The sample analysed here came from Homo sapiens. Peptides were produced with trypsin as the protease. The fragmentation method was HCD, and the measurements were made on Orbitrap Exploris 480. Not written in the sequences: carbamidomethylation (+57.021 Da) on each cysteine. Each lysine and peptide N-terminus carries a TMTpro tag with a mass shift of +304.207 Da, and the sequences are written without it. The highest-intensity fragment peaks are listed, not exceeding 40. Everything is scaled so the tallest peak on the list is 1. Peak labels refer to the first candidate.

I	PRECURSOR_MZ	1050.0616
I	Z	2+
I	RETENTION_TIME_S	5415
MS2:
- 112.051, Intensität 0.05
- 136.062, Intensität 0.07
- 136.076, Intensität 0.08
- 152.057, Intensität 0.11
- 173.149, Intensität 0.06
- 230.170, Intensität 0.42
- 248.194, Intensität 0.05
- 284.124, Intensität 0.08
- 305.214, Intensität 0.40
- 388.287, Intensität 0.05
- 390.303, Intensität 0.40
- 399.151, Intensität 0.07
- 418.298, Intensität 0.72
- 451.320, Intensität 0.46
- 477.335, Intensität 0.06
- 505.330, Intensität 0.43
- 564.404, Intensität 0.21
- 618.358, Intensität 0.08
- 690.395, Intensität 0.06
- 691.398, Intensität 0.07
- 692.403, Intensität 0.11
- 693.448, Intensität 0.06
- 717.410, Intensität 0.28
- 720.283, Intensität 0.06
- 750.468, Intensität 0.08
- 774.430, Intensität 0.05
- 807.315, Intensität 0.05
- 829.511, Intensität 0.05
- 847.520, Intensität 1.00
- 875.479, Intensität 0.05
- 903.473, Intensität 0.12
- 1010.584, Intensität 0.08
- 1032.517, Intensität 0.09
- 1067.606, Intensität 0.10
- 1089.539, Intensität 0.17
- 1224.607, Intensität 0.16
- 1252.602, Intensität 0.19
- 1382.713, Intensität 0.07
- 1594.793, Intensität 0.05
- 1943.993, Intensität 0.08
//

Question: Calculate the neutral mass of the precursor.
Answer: 2098.109 Da, from (m/z − 1.00728) × 2.

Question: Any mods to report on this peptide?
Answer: No modifications to list.

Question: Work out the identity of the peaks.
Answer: 136.076 immonium Y | 284.124 internal PGE | 305.214 cleaved tag | 390.303 a(1) | 399.151 internal PDGE | 418.298 b(1) | 451.320 y(1) | 477.335 a(2) | 505.330 b(2) | 564.404 y(2) | 693.448 y(3) | 717.410 b(4) | 750.468 y(4) | 774.430 b(5) | 829.511 y(5)-H2O | 847.520 y(5) | 875.479 a(6) | 903.473 b(6) | 1010.584 y(6) | 1032.517 b(7) | 1067.606 y(7) | 1089.539 b(8) | 1224.607 a(9) | 1252.602 b(9) | 1382.713 y(10) | 1594.793 y(12)

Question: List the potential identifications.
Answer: ISPDGEEGYPGELK
Confidence: 0.99

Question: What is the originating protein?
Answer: Galactose mutarotase (GALM, Q96C23), residues 132 to 145.

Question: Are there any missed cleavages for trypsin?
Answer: No, none.